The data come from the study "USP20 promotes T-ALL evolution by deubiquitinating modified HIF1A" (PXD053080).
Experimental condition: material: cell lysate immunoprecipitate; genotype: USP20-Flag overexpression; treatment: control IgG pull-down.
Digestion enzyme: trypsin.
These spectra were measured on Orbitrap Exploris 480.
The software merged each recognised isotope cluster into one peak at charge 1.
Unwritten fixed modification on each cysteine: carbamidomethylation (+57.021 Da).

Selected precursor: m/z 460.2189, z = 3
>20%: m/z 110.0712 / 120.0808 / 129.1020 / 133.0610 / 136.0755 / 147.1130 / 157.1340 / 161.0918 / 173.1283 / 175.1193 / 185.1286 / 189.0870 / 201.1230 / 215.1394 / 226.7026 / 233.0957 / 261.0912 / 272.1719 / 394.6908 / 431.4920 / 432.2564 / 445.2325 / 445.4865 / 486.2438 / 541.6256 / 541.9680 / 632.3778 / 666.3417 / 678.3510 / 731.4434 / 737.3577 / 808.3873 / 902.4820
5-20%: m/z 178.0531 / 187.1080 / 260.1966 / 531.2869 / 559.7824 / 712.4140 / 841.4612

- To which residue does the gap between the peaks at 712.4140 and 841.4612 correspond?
  The gap equals 129.0472 and corresponds to glutamate (E), which has a residue mass of 129.0426.

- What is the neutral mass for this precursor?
  Multiplying (m/z − 1.00728) by 3 gives a neutral mass of 1377.635 Da.

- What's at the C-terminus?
  R (arginine).

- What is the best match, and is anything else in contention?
  MENYELIHSSR
ID confidence: very high, 99%

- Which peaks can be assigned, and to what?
  110.0712 [immonium H] | 136.0755 [immonium Y] | 175.1193 [y1] | 233.0957 [a2] | 261.0912 [b2] | 486.2438 [y4] | 559.7824 [y9++] | 712.4140 [y6] | 841.4612 [y7]

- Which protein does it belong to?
  Nischarin (NISCH, Q9Y2I1), residues 1304 to 1314.